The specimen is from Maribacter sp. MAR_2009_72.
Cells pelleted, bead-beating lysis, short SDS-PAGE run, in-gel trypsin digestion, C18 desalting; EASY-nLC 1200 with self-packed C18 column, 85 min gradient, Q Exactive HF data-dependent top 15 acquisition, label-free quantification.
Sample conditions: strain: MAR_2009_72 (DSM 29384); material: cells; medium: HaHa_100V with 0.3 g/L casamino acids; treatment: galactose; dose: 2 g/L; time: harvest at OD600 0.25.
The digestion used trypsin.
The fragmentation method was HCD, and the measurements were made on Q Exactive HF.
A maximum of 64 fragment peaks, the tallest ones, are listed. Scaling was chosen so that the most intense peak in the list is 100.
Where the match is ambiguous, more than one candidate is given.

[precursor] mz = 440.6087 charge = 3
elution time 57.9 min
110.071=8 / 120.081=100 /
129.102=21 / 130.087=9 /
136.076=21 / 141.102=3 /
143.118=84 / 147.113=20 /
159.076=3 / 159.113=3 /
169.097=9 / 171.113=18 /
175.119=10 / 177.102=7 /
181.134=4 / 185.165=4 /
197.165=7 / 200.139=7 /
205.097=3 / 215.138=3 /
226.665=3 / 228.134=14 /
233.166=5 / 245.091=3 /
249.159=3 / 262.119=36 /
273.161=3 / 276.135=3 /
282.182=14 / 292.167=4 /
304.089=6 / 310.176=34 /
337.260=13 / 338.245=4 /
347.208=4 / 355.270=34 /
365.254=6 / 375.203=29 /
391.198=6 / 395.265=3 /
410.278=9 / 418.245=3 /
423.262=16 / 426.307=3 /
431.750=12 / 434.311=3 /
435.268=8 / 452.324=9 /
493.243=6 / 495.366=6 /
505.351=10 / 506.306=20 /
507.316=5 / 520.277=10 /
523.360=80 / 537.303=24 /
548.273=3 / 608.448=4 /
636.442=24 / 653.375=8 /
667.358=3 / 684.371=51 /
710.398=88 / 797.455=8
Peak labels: 147.11 -> y1; 310.18 -> y2; 423.26 -> y3; 537.30 -> y4; 684.37 -> y5; 797.46 -> y6; 355.27 -> b3; 452.32 -> b4; 226.67 -> b4++; 523.36 -> b5; 636.44 -> b6; 129.10 -> y1-H2O; 130.09 -> y1-NH3; 292.17 -> y2-H2O; 520.28 -> y4-NH3; 337.26 -> b3-H2O; 338.25 -> b3-NH3; 434.31 -> b4-H2O; 505.35 -> b5-H2O; 495.37 -> a5; 608.45 -> a6; 141.10 -> int. PA-CO; 169.10 -> int. PA; 262.12 -> int. FN; 282.18 -> int. IPA; 391.20 -> int. NLY; 395.27 -> int. LIPA; 120.08 -> imm F; 136.08 -> imm Y
Sequence: KLIPAIFNLYK [firm, 99%]
Mass error: +2.3 ppm
Bonds covered: 8 of 10
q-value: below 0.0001
Residues whose order the peaks leave open: K1-I3
Looks chimeric with: GIGFAFIR (2+), giving 171.11 -> b2; 175.12 -> y1; 228.13 -> b3; 375.20 -> b4; 435.27 -> y3; 506.31 -> y4; 653.38 -> y5; 710.40 -> y6